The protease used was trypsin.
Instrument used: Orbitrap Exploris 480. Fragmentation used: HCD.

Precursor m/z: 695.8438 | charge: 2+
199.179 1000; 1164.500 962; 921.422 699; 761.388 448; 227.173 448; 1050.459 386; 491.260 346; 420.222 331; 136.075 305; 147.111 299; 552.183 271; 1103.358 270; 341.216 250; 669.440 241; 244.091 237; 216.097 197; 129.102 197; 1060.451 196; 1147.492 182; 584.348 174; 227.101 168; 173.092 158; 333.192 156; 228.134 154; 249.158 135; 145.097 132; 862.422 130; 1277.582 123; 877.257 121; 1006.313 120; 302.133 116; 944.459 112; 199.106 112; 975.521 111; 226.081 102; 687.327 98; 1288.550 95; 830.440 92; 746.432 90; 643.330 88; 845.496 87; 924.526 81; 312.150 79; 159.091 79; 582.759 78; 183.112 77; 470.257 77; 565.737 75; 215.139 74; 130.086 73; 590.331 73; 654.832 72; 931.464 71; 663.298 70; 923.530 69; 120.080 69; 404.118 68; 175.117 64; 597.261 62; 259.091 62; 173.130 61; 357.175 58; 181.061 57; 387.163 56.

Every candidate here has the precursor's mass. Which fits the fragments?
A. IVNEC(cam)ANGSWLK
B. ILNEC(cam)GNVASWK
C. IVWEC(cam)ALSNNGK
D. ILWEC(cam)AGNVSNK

B, namely ILNEC(cam)GNVASWK. The b and y ions that match come to 3 for A, 14 for B, 2 for C and 5 for D.

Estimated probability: 0.99
Marked peaks: 147.11 y1 +K, 333.19 y2 +W, 420.22 y3 +S, 491.26 y4 +A, 590.33 y5 +V, 761.39 y7 +GN, 921.42 y8 +C(cam), 1050.46 y9 +E, 1164.50 y10 +N, 582.76 y10^2, 1277.58 y11 +L, 227.17 b2 +IL, 341.22 b3 +N, 470.26 b4 +E, 129.10 y1-H2O, 130.09 y1-NH3, 1147.49 y10-NH3, 199.18 a2, 687.33 p-NH3^2, 216.10 int(NE-CO), 226.08 int(NE-H2O), 228.13 int(LN), 244.09 int(NE), 357.18 int(LNE), 404.12 int(NEC(cam)), 159.09 imm(W)